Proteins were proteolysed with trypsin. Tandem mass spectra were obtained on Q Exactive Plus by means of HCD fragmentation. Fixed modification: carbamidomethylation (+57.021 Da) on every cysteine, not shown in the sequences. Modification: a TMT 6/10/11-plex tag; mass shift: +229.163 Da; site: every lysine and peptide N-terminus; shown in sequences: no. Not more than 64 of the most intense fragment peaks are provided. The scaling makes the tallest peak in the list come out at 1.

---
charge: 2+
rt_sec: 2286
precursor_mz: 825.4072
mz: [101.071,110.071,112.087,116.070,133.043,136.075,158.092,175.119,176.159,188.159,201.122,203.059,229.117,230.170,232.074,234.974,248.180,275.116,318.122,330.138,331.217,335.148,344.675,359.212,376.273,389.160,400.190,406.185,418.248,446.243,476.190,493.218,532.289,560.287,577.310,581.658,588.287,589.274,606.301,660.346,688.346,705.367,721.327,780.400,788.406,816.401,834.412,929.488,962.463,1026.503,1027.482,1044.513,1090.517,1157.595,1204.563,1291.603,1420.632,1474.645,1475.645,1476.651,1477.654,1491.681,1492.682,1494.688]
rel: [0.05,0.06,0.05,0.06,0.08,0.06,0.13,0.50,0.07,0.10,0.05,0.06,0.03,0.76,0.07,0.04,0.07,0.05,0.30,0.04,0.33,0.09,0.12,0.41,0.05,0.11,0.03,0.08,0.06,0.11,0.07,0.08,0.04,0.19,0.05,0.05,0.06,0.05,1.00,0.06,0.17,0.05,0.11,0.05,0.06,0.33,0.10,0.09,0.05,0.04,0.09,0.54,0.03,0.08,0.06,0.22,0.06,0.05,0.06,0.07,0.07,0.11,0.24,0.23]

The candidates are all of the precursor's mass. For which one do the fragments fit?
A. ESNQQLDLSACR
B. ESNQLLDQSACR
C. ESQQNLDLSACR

A = ESNQQLDLSACR.

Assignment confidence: 99%
Matched peaks: imm Q = 101.071 | imm R-NH3 = 112.087 | imm C(cam) = 133.043 | y1-NH3 = 158.092 | y1 = 175.119 | int LS = 201.122 | int LD = 229.117 | tag ion = 230.170 | int AC = 232.074 | y2-NH3 = 318.122 | int SNQ = 330.138 | a1 = 331.217 | y2 = 335.148 | b1 = 359.212 | y3-NH3 = 389.160 | y3 = 406.185 | a2 = 418.248 | b2 = 446.243 | y4-NH3 = 476.190 | y4 = 493.218 | a3 = 532.289 | b3 = 560.287 | y5-H2O = 588.287 | y5-NH3 = 589.274 | y5 = 606.301 | a4 = 660.346 | b4 = 688.346 | y6 = 721.327 | a5 = 788.406 | b5 = 816.401 | y7 = 834.412 | b6 = 929.488 | y8 = 962.463 | b7-H2O = 1026.503 | b7-NH3 = 1027.482 | b7 = 1044.513 | b8 = 1157.595 | y10 = 1204.563 | y11 = 1291.603